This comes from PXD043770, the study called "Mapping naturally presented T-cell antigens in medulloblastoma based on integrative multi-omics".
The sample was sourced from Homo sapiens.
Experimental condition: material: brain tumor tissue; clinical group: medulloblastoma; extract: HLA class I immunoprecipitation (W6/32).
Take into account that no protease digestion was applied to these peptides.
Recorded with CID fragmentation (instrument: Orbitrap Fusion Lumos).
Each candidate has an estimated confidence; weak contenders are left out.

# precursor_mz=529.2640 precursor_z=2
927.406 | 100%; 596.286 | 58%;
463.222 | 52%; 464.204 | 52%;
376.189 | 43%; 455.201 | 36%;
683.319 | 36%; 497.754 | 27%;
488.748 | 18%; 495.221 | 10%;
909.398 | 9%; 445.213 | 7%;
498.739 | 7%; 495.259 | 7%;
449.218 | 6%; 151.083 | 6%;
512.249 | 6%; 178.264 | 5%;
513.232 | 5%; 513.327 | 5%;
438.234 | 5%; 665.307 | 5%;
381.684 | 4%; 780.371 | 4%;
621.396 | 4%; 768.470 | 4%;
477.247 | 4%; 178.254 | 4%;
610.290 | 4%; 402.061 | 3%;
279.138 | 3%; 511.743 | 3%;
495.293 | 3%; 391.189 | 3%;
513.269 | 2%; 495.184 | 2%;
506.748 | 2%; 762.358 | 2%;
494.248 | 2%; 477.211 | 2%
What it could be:
1. FPGFFSPM(+15.99)L-(-0.98) - 0.80
2. PFGFFSPM(+15.99)L-(-0.98) - 0.10
These differ by one swap of neighbours.
Neutral mass: 1056.513 Da
Annotated peaks (top candidate): 449.218 is b4; 596.286 is b5; 683.319 is b6; 780.371 is b7; 927.406 is b8; 665.307 is b6-H2O; 762.358 is b7-H2O; 909.398 is b8-H2O